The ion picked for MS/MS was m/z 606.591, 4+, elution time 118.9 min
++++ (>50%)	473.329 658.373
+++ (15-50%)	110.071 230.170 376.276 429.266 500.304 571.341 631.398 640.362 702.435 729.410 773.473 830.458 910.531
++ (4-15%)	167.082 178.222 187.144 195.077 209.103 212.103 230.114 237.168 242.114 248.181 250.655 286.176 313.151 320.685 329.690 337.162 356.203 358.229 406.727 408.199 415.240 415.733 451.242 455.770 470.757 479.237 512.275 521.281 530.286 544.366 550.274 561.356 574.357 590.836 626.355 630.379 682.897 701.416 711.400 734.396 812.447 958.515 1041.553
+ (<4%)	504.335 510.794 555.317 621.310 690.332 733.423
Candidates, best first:
  (+229.16)-QAAASATQTIAAAQHAASAPK(+229.16) [confident, 99%]
Mods: a TMT 6/10/11-plex tag on the N-terminus and a TMT 6/10/11-plex tag on K21
Share of listed intensity explained: 79%
Protein: Talin-1 (Tln1, P26039)
Protein positions: 923-943
Species: Mus musculus
Precursor neutral mass: 2422.335 Da
Residues the ladder does not order: A13-Q14
Peak labels: imm H (110.071) | HA internal (209.103) | TQ-H2O internal (212.103) | TQ internal (230.114) | cleaved tag (230.170) | y_2 2+ (237.168) | TIA internal (286.176) | AQH internal (337.162) | b_1 (358.229) | y_1 (376.276) | AAQH internal (408.199) | b_2 (429.266) | y_7 2+ (455.770) | y_2 (473.329) | b_3 (500.304) | y_8-H2O 2+ (510.794) | y_3 (544.366) | y_9 2+ (555.317) | b_4 (571.341) | y_10 2+ (590.836) | y_11 2+ (626.355) | a_5 (630.379) | y_4 (631.398) | b_5-H2O (640.362) | b_5 (658.373) | y_12 2+ (682.897) | a_6 (701.416) | y_5 (702.435) | b_6-H2O (711.400) | b_6 (729.410) | y_13 2+ (733.423) | y_6 (773.473) | b_7-H2O (812.447) | b_7 (830.458) | y_7 (910.531) | b_8 (958.515) | b_9-H2O (1041.553)

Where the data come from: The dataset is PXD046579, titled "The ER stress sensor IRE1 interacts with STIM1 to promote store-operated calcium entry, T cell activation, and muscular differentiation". The sample originates from Mus musculus. Experimental condition: strain: mouse embryonic fibroblasts; material: cells; medium: 25 mM glucose medium; extract: Fe-NTA phosphopeptide enrichment; mixed genotypes: IRE1 knockout and IRE1 knockout with IRE1-HA re-expression. Protease: trypsin. The spectra come from Orbitrap Fusion Lumos, and fragmentation was by HCD.